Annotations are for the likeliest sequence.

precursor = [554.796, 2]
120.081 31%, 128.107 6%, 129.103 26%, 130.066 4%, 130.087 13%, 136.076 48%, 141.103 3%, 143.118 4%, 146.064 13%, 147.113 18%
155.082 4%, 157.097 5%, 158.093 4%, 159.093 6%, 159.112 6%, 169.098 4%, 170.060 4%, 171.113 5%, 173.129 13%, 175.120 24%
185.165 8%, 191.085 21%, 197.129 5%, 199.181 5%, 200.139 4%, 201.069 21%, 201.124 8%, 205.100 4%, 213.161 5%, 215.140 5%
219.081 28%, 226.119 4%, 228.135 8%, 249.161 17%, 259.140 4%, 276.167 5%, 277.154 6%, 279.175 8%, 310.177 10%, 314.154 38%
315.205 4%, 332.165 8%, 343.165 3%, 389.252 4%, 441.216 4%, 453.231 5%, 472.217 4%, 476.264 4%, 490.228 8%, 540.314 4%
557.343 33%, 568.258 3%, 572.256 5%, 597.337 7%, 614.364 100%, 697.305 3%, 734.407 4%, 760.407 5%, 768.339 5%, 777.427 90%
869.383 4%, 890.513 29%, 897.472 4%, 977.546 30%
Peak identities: 614.364 is y6; 777.427 is y7; 136.076 is immonium Y; 314.154 is b3-H2O; 557.343 is y5; 977.546 is y9; 890.513 is y8; 219.081 is b2; 175.120 is y1; 191.085 is a2; 201.069 is b2-H2O; 249.161 is int. LY-CO; 173.129 is int. SL-CO; 279.175 is y5^2; 201.124 is int. SL; 332.165 is b3; 597.337 is y6-NH3; 277.154 is int. LY; 276.167 is y2; 760.407 is y7-NH3; 197.129 is int. LT-H2O; 215.140 is int. LT; 540.314 is y5-NH3; 226.119 is int. GPA; 158.093 is y1-NH3; 169.098 is int. PA; 259.140 is y2-NH3; 155.082 is int. GP; 389.252 is y3; 141.103 is int. PA-CO
Match: MSLYGPALTR
Reliability: 99%
Modifications: none
Chemical formula: C49H81N13O14S
Matched intensity: 70%
Backbone bonds with an ion: 8 of 9
Taxon: Bombyx mori
Termini: one end was not made by the enzyme
Stretches of unproven order: P6-A7

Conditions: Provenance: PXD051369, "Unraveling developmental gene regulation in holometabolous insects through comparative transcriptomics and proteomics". The sample was sourced from Bombyx mori. The sample: material: whole animal; time: pupa, day 3 post-pupation; stage: pupa. The protein sample was treated with trypsin for digestion. Setup: Orbitrap Exploris 480, HCD.